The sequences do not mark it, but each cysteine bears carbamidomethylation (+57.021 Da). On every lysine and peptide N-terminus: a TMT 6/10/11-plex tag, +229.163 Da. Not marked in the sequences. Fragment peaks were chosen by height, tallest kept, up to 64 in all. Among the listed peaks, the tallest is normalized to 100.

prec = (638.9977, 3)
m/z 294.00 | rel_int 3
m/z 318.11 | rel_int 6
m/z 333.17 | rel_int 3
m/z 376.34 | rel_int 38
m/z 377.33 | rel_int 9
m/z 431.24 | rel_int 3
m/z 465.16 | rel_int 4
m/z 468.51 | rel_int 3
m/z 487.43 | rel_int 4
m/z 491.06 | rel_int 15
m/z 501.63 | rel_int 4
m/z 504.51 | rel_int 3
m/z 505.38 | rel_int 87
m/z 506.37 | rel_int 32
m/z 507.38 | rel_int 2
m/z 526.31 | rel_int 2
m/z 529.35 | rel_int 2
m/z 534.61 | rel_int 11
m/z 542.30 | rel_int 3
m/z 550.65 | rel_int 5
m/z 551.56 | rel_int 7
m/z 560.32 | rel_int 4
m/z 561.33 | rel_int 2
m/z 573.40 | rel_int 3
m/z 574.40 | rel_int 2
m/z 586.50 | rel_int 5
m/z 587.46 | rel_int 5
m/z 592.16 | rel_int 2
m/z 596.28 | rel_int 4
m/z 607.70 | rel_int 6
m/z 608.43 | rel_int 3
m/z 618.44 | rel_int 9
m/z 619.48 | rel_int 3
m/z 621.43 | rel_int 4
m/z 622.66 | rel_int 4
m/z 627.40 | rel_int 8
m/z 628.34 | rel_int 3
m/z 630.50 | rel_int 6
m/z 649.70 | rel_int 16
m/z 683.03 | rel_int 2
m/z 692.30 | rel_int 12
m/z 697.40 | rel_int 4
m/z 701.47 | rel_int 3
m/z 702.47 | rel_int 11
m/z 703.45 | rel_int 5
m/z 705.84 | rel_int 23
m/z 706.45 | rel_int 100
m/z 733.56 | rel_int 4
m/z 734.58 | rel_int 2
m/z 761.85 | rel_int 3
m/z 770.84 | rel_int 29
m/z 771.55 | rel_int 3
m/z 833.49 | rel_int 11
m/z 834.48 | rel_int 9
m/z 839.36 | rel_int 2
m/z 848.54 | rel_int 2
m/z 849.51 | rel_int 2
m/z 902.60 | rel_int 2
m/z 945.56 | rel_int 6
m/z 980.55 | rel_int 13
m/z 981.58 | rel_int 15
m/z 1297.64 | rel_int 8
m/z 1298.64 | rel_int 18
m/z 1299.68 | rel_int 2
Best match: ETLEMFSDDIEK
Confidence in the match: 0.99
Alternatives: none in contention
Molecular formula: C78[13C]8H137N15[15N]2O29S
Monoisotopic mass: 1913.9698 Da
Precursor error: +0.8 ppm
Intensity explained: 49%
Bonds covered: 9 of 11
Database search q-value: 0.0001
Taxon: Homo sapiens
Measured neutral mass: 1913.971 Da
Stretches of unproven order: E1-L3
Peak identities:
| m/z | ion |
|---|---|
| 505.38 | y2 |
| 376.34 | y1 |
| 506.37 | y2 iso1 |
| 705.84 | b10^2 |
| 649.70 | b9^2 |
| 491.06 | b6^2 |
| 980.55 | b6 |
| 833.49 | b5 |
| 534.61 | b7^2 |
| 702.47 | b4 |
| 618.44 | y3 |
| 377.33 | y1 iso1 |
| 1297.64 | b9 |
| 703.45 | b4 iso1 |
| 487.43 | y2-18 |
| 733.56 | y4 |
| 619.48 | y3 iso1 |
| 573.40 | b3 |
| 468.51 | y6^2 |
| 848.54 | y5 |
| 734.58 | y4 iso1 |

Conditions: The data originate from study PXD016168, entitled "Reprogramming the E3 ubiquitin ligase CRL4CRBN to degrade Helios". Sample origin: Homo sapiens. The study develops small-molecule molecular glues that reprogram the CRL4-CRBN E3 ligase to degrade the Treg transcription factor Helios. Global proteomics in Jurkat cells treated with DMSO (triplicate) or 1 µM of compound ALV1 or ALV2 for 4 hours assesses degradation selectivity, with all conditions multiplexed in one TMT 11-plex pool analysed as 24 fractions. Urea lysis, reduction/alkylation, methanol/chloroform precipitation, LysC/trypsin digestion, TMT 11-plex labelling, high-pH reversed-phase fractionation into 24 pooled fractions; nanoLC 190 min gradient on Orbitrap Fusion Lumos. Experimental condition: run type: fraction series; strain: Jurkat; material: cells; health: T-cell acute lymphoblastic leukemia cell line; time: 4 hours; tmt channels: vehicle (DMSO) x3, ALV1 1 µM, ALV2 1 µM; fraction: 10. The enzyme used for digestion was trypsin. The instrument in this experiment was Orbitrap Fusion Lumos; ions were fragmented by CID. Fragment m/z values are accurate only to about 0.5.